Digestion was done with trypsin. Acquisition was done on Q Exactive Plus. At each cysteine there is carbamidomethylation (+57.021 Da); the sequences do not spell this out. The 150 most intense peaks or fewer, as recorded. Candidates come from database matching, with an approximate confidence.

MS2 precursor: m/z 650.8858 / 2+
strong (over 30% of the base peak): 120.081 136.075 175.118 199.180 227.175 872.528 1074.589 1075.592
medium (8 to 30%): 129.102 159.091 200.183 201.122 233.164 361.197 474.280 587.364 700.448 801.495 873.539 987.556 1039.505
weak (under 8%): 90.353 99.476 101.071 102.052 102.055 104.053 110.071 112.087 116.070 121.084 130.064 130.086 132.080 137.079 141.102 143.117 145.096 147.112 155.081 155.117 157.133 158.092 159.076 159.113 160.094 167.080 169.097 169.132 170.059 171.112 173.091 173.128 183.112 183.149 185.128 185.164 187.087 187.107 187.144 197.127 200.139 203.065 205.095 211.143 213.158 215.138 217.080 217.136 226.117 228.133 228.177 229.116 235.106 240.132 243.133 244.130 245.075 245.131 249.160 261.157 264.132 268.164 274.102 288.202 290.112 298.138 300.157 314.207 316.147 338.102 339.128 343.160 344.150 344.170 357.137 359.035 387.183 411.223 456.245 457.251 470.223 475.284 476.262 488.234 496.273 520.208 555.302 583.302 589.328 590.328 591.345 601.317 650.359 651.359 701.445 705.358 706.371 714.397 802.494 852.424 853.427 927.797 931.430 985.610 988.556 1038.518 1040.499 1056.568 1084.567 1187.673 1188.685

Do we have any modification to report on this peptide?
Modifications to report: none.

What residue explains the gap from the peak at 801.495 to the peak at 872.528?
Peak-to-peak difference 71.033; matches alanine (A), residue mass 71.037.

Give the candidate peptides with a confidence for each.
1) LLSDATLLLWR [0.99]

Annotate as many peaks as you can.
112.087 imm(R-NH3) | 145.096 internal-AT-CO | 155.081 internal-AT-H2O | 158.092 y1-NH3 | 159.091 imm(W) | 160.094 imm(W) iso1 | 173.091 internal-AT | 173.128 internal-LS-CO | 175.118 y1 | 183.112 internal-LS-H2O | 187.144 internal-TL-CO | 197.127 internal-TL-H2O | 199.180 a2 | 200.183 a2 iso1 | 201.122 internal-LS | 203.065 internal-SD | 215.138 internal-TL | 227.175 b2 | 228.177 b2 iso1 | 274.102 internal-SDA | 298.138 internal-LSD-H2O | 314.207 b3 | 316.147 internal-LSD | 344.170 y2-NH3 | 361.197 y2 | 387.183 internal-LSDA | 411.223 b4-H2O | 474.280 y3 | 475.284 y3 iso1 | 583.302 b6-H2O | 587.364 y4 | 601.317 b6 | 700.448 y5 | 701.445 y5 iso1 | 714.397 b7 | 801.495 y6 | 802.494 y6 iso1 | 872.528 y7 | 987.556 y8 | 988.556 y8 iso1 | 1074.589 y9 | 1075.592 y9 iso1 | 1187.673 y10 | 1188.685 y10 iso1

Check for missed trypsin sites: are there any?
Zero missed sites.

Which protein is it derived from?
Uncharacterized protein (PHATRDRAFT_45513, B7FXY0), residues 510 to 520.

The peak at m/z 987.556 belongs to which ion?
The peak at m/z 987.556 is y8: the last 8 residues (DATLLLWR), charge 1+.

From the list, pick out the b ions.
b2, b3, b6 and b7.